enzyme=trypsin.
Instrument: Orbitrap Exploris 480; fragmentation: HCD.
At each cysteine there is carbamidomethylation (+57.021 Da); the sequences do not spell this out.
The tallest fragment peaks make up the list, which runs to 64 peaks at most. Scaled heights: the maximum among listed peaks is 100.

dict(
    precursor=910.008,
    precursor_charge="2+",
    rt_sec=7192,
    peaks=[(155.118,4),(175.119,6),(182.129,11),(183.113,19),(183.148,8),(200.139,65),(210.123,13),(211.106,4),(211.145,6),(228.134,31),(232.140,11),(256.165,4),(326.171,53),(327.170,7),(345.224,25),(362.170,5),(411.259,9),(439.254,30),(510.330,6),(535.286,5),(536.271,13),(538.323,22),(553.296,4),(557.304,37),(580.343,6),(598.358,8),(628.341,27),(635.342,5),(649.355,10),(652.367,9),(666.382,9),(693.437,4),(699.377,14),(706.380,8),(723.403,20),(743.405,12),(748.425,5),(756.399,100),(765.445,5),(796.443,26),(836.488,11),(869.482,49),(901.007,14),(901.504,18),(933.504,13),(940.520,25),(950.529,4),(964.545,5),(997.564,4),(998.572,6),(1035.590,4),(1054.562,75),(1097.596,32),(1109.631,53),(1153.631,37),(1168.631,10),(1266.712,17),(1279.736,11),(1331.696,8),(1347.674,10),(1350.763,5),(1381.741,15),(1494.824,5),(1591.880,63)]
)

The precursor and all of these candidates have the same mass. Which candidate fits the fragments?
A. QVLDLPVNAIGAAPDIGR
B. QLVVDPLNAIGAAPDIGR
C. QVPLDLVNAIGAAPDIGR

The peptide is QVPLDLVNAIGAAPDIGR (C). Matched b and y ions: 17 for A, 13 for B and 21 for C.

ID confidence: 99%
Fragment ions:
175.119: y(1)
183.148: int(PL-CO)
200.139: a(2)
210.123: b(2)-H2O
211.106: b(2)-NH3
211.145: int(PL)
228.134: b(2)
232.140: y(2)
326.171: int(PLD)
345.224: y(3)
439.254: int(PLDL)
535.286: b(5)-H2O
536.271: b(5)-NH3
538.323: int(PLDLV)
553.296: b(5)
557.304: y(5)
628.341: y(6)
649.355: b(6)-NH3
652.367: int(PLDLVN)
666.382: b(6)
699.377: y(7)
748.425: b(7)-NH3
756.399: y(8)
765.445: b(7)
796.443: y(16)^2+
869.482: y(9)
901.007: p-H2O^2+
901.504: p-H2O^2+ 13C
933.504: b(9)-NH3
940.520: y(10)
950.529: b(9)
1054.562: y(11)
1153.631: y(12)
1266.712: y(13)
1381.741: y(14)
1494.824: y(15)
1591.880: y(16)
Apparently also in the isolation window: LAALTAGLPVAVPGVSIDR (2+, m/z 910.53): b(3) 256.165, b(7) 598.358, y(7) 743.405, y(11) 1109.631, y(13) 1279.736, y(14) 1350.763